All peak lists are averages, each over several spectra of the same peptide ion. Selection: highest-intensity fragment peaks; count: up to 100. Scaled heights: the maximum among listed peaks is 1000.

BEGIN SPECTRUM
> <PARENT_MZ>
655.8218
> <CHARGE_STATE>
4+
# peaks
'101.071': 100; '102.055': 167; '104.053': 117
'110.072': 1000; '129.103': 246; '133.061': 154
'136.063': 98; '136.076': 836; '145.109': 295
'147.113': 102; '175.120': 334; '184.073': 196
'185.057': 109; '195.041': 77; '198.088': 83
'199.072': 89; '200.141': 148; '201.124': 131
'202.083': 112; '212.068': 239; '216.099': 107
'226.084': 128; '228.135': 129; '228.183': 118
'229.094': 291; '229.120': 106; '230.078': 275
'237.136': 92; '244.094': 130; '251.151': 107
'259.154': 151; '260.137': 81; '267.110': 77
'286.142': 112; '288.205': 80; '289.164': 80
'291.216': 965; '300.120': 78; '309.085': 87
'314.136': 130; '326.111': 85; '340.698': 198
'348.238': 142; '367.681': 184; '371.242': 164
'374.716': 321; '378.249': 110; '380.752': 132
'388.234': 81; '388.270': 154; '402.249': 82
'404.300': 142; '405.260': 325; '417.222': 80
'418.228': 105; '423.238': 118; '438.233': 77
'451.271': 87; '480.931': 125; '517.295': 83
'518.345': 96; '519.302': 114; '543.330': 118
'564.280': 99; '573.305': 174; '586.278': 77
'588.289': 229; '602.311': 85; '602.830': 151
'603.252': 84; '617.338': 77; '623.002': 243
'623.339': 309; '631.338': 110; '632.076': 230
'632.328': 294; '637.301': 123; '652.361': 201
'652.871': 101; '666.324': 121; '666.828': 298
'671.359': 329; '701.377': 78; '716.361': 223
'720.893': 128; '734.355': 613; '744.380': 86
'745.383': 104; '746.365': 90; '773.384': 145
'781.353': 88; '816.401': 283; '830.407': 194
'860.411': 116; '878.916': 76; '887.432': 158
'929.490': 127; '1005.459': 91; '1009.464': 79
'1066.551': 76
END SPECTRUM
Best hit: [+144.1021]-NTNNIDIHHEVNNNLPSDIM[+15.9949]R (very strong, 99%)
Monoisotopic mass: 2619.2581 Da | Explained intensity: 32% | Backbone bonds with an ion: 15 of 20 | Order not shown by the fragments: T2-N4, S17-M20
Marked peaks: y1 (175.12); y5 (637.30); y6 (734.36); y6²⁺ (367.68); b1 (259.15); b4 (588.29); b5 (701.38); b6 (816.40); b7 (929.49); b8 (1066.55); b9²⁺ (602.31); b10²⁺ (666.83); b11²⁺ (716.36); b12²⁺ (773.38); b13²⁺ (830.41); b14²⁺ (887.43); y3-CH4SO (371.24); y5-CH4SO (573.31); y10-H2O²⁺ (586.28); b14-NH3²⁺ (878.92); int. PSD (300.12); immonium E (102.06); immonium M (104.05); immonium H (110.07); whole tag (145.11)

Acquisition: Sample source (organism): Plasmodium falciparum. Fragmentation technique: HCD.